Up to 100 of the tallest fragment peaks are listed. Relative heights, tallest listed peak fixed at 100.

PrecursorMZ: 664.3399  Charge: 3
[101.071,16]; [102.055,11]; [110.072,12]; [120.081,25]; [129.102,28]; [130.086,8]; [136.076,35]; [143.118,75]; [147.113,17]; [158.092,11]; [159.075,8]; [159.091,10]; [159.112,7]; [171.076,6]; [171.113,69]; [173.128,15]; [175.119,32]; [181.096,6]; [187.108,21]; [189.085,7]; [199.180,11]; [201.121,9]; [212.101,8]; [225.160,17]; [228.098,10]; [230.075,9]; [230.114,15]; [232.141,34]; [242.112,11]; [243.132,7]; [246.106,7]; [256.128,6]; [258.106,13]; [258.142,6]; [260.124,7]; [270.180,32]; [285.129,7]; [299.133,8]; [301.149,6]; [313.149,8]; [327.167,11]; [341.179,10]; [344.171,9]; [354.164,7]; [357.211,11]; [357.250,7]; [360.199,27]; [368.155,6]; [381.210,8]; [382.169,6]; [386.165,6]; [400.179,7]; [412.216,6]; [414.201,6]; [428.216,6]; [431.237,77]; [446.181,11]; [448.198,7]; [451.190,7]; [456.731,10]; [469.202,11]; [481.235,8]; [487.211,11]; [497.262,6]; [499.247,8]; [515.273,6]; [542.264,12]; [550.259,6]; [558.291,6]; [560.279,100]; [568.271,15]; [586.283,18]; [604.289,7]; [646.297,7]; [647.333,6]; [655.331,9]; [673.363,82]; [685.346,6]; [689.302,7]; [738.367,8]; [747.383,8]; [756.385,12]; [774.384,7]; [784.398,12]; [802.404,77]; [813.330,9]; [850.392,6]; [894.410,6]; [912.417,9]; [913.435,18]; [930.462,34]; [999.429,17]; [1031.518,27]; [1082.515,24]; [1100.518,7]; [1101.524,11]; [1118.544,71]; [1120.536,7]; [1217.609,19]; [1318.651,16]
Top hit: GLVSSASATVSTQELEAQGR
Est. probability: 0.99
Other candidates: none
Modifications: none
Monoisotopic mass: 1989.9967 Da
Intensity explained: 60%
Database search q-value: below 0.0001
Species: Mus musculus
Observed mass: 1989.998 Da
Order not fixed by the main ion series: G1-L2, S5-T9
Ions assigned:
mz,ion
101.071,imm Q
102.055,imm E
143.118,a2
158.092,y1-NH3
159.075,internal SA
159.112,internal VS-CO
171.076,internal ST-H2O
171.113,b2
173.128,internal TV-CO
175.119,y1
187.108,internal VS
189.085,internal ST
201.121,internal TV
212.101,internal TQ-H2O
228.098,internal SSA-H2O
230.114,internal TQ
232.141,y2
242.112,internal SAT-H2O
243.132,internal EL
246.106,internal SSA
258.106,internal QE
260.124,internal SAT
270.180,b3
357.211,b4
360.199,y3
386.165,internal EAQG
431.237,y4
456.731,y8-H2O 2+
542.264,y5-H2O
560.279,y5
756.385,b9-H2O
784.398,y7-H2O
802.404,y7
913.435,y8-NH3
930.462,y8
1031.518,y9
1100.518,y10-H2O
1101.524,y10-NH3
1118.544,y10
1217.609,y11
1318.651,b14

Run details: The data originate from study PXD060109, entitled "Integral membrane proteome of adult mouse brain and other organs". Origin (species): Mus musculus. Recorded for this sample: genotype: wild type; material: skeletal muscle; extract: integral membrane fraction (carbonate-extracted); time: adult. Proteins were cut into peptides with trypsin.